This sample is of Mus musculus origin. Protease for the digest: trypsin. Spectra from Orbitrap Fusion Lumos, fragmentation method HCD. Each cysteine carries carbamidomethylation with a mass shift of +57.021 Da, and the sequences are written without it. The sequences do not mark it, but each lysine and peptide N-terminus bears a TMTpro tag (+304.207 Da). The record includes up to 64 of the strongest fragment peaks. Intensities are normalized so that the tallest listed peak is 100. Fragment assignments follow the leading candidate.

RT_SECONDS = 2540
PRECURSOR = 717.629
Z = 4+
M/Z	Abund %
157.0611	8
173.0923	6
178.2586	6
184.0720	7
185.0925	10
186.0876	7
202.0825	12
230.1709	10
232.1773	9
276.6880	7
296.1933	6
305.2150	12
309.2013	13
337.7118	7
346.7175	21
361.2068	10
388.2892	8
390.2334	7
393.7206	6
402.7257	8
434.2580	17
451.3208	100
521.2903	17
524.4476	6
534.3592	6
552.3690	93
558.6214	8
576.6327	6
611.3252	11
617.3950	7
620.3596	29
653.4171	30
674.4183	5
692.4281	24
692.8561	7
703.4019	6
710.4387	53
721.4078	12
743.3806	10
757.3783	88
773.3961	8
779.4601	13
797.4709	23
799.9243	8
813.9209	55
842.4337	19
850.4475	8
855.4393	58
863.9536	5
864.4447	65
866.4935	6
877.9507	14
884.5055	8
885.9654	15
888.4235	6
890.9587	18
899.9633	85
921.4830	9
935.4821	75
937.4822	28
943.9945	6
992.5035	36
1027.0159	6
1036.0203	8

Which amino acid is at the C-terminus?
Lysine (K).

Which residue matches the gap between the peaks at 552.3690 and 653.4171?
The observed gap, 101.0481, agrees with the residue mass of threonine (T), 101.0477.

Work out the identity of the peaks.
451.32 -> y1; 552.37 -> y2; 276.69 -> y2^2+; 653.42 -> y3; 710.44 -> y4; 797.47 -> y5; 884.51 -> y6; 434.26 -> b1; 521.29 -> b2; 620.36 -> b3; 721.41 -> b4; 937.48 -> b6; 611.33 -> b9^2+; 692.86 -> b10^2+; 757.38 -> b11^2+; 813.92 -> b12^2+; 864.44 -> b13^2+; 899.96 -> b14^2+; 935.48 -> b15^2+; 992.50 -> b16^2+; 1036.02 -> b17^2+; 534.36 -> y2-H2O; 692.43 -> y4-H2O; 346.72 -> y4-H2O^2+; 779.46 -> y5-H2O; 390.23 -> y5-H2O^2+; 866.49 -> y6-H2O; 921.48 -> y15-H2O^2+; 703.40 -> b4-H2O; 855.44 -> b13-H2O^2+; 890.96 -> b14-H2O^2+; 1027.02 -> b17-H2O^2+; 173.09 -> internal TA; 184.07 -> internal NS-H2O; 186.09 -> internal AN; 202.08 -> internal NS; 305.22 -> intact tag

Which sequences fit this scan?
ESVTTDAGRYEITAANSSGTTK
How sure: very strong

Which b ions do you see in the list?
b1, b2, b3, b4, b6, b9, b10, b11, b12, b13, b14, b15, b16 and b17.